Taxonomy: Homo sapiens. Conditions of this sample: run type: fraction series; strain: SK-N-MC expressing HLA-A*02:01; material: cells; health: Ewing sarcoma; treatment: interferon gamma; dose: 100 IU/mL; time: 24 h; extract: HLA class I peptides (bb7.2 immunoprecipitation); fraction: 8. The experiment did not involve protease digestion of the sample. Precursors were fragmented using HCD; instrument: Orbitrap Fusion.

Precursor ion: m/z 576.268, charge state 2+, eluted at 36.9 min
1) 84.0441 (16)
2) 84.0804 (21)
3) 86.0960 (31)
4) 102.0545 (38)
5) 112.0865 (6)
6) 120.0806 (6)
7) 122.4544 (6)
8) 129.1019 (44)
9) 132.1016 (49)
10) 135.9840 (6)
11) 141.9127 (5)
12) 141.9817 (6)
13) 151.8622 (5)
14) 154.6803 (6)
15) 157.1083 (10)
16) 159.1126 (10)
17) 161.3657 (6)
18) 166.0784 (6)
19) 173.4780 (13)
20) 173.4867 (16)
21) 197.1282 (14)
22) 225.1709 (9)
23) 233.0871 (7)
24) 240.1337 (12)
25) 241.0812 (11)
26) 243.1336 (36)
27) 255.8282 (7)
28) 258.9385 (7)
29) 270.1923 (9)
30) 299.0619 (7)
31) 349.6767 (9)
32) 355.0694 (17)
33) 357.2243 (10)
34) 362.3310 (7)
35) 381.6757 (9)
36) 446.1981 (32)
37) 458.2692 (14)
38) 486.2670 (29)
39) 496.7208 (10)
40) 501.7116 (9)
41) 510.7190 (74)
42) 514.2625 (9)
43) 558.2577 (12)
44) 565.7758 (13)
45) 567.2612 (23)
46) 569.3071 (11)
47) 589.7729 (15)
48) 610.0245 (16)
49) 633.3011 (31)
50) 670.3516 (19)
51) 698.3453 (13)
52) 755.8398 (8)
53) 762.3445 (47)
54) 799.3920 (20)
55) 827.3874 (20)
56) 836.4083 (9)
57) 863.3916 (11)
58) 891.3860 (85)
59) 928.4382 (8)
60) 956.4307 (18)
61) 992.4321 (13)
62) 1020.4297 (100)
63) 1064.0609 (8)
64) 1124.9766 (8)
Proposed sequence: RISEM(ox)EEEL
Posterior probability: 99%
PTMs: oxidation on M5 | Calculated mass: 1150.5176 Da | Matched intensity: 63% | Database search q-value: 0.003 | From protein: Protein phosphatase 1 regulatory subunit 12A (PPP1R12A, O14974) | Residues: 993-1001 | Protein's organism: Homo sapiens | Observed mass: 1150.521 Da | Residues the ladder does not order: R1-I2
Peak annotations: 1020.4297 (b8) | 891.3860 (b7) | 510.7190 (b8++) | 132.1016 (y1) | 762.3445 (b6) | 102.0545 (Imm-E) | 243.1336 (y2-H2O) | 446.1981 (b7++) | 633.3011 (b5) | 86.0960 (Imm-L/I) | 486.2670 (b4) | 567.2612 (precursor-H2O++) | 827.3874 (b7-CH4SO) | 956.4307 (b8-CH4SO) | 84.0441 (Imm-E-H2O) | 458.2692 (a4) | 698.3453 (b6-CH4SO) | 992.4321 (a8) | 569.3071 (b5-CH4SO) | 863.3916 (a7) | 357.2243 (b3) | 501.7116 (b8-H2O++) | 270.1923 (b2) | 381.6757 (b6++) | 112.0865 (Imm-R-NH3)